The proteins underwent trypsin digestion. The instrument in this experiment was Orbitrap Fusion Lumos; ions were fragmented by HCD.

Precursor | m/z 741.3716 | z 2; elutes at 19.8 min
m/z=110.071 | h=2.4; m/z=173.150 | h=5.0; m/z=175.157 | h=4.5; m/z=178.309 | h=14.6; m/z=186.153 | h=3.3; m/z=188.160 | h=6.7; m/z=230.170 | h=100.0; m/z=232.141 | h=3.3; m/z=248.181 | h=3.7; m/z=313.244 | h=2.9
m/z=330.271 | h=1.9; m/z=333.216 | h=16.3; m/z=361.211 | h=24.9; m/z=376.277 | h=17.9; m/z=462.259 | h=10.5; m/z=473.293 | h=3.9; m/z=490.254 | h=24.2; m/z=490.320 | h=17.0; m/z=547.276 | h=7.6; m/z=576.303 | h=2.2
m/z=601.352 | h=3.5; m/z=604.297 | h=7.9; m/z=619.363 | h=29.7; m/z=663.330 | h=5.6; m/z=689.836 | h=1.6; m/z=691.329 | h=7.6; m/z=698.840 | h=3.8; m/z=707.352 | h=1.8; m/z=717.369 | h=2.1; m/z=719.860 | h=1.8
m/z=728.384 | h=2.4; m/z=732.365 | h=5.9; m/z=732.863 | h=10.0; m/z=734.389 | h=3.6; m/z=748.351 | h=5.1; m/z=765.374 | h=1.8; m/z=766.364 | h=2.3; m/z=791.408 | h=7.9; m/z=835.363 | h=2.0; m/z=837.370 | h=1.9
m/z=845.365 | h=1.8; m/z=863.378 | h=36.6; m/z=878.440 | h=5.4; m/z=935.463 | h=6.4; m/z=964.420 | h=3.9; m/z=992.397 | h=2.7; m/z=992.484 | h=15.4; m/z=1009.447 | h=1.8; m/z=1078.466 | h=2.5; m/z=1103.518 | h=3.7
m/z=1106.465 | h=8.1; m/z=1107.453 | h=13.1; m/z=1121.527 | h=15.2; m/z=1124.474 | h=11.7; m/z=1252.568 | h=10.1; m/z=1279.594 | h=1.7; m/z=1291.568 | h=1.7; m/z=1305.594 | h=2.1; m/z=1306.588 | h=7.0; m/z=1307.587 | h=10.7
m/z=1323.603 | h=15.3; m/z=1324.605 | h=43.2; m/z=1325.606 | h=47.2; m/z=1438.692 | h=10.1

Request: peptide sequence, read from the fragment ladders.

The precursor appears at m/z 741.3716 with charge 2+; its neutral mass is 1480.729 Da.

Beginning at water plus a proton (19.018), read the y ions from the C-terminus:
y1 376.277: +357.259 = K(+229.16)
y2 490.320: +114.043 = N
y3 619.363: +129.043 = E
y4 734.389: +115.026 = D
y5 791.408: +57.019 = G
y6 878.440: +87.032 = S
y7 935.463: +57.023 = G
y8 992.484: +57.021 = G
y9 1121.527: +129.043 = E
Between the last y ion and the whole peptide (MH+): 360.21 = M with the terminal +229.16

b series read N-terminus first; origin at a proton (1.007):
b1 361.211: +360.204 = M with the terminal +229.16
b2 490.254: +129.043 = E
b3 547.276: +57.022 = G
b4 604.297: +57.021 = G
b5 691.329: +87.032 = S
b6 748.351: +57.022 = G
b7 863.378: +115.027 = D
b9 1106.465: +243.087 = a gap, perhaps D + Q, or E + N, or G + W
Taking water and the last b ion from MH+ leaves 357.26 = K(+229.16)

The peptide assignment is (tmt)-MEGGSGDENK(tmt), for which the calculated mass is 1480.723 Da.

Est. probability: 99%
Fragment assignments: 230.170 whole tag, 863.378 b7, 619.363 y3, 361.211 b1, 490.254 b2, 376.277 y1, 490.320 y2, 333.216 a1, 992.484 y8, 1121.527 y9, 462.259 a2, 732.863 p-17^2, 1106.465 b9, 604.297 b4, 791.408 y5, 691.329 b5, 547.276 b3, 935.463 y7, 732.365 p-18^2, 663.330 a5, 878.440 y6, 748.351 b6, 473.293 y2-17, 1103.518 y9-18, 734.389 y4, 601.352 y3-18, 1078.466 a9, 576.303 a4, 717.369 y4-17, 845.365 b7-18